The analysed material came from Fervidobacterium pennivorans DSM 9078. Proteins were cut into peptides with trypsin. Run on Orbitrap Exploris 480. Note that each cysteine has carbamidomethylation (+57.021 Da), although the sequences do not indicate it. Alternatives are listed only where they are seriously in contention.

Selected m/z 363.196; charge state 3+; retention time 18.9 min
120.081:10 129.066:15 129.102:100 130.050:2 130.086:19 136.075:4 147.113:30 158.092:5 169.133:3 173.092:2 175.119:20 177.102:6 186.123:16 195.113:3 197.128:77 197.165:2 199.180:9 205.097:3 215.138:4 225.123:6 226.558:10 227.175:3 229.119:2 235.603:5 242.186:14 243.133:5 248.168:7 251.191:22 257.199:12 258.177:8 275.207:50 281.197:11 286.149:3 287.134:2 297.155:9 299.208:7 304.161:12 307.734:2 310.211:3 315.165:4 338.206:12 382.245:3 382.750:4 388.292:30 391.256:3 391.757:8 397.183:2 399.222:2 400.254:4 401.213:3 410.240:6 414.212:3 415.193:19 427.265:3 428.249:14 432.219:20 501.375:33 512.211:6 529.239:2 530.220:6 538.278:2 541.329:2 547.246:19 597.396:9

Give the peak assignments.
175.119: y(1), 304.161: y(2), 432.219: y(3), 547.246: y(4), 186.123: b(2), 299.208: b(3), 428.249: b(4), 541.329: b(5), 158.092: y(1)-NH3, 286.149: y(2)-H2O, 287.134: y(2)-NH3, 414.212: y(3)-H2O, 415.193: y(3)-NH3, 529.239: y(4)-H2O, 530.220: y(4)-NH3, 281.197: b(3)-H2O, 410.240: b(4)-H2O, 400.254: a(4)

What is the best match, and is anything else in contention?
* GKIEIDQER, confident, 99%

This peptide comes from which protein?
NADH:ubiquinone oxidoreductase chain I-like protein (Ferpe_0348, H9UAE6), residues 6 to 14.

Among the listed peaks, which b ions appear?
b2, b3, b4 and b5.

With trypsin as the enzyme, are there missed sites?
Cleavage was missed after K2, for a total of 1.